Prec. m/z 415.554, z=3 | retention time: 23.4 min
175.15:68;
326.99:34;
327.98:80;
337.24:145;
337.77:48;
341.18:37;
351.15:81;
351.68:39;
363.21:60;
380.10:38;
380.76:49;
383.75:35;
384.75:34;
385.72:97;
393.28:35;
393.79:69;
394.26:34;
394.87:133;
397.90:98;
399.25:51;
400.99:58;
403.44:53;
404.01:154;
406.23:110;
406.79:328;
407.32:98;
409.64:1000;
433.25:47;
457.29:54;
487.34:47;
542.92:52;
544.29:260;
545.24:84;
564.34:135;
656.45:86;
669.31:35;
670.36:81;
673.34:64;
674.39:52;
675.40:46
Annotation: 175.15 y1 +R, 457.29 y4 +NAP, 544.29 y5 +S, 341.18 y6++ +H, 406.79 y7++ +M, 433.25 b1 +[TMTpro]-Q, 564.34 b2 +M, 351.15 b3++ +H, 394.87 b4++ +S, 487.34 b6++ +NA, 397.90 y7-H2O++, 385.72 b4-H2O++, 673.34 a3, 409.64 prec-H2O+++, 545.24 y5 isotope
Possible peptides:
#1 [TMTpro]-QMHSNAPR: 99%
Elemental formula: C45[13C]7H86N16[15N]2O15S
Theoretical neutral mass: 1243.6416 Da
Bonds covered: 6 of 7
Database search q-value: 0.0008
Measured neutral mass: 1243.640 Da
Order taken from the database: N5-A6

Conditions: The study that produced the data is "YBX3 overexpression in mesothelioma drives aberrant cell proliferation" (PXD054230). Sample: Homo sapiens. Experimental condition: material: cultured cells; mixed conditions: mesothelioma patient-derived cell lines 7T, 8T, 13T and healthy primary control cells. Peptides were produced with trypsin as the protease. The instrument in this experiment was Orbitrap Fusion Lumos; ions were fragmented by CID. Low-resolution MS/MS; allow 0.5 m/z on fragment masses.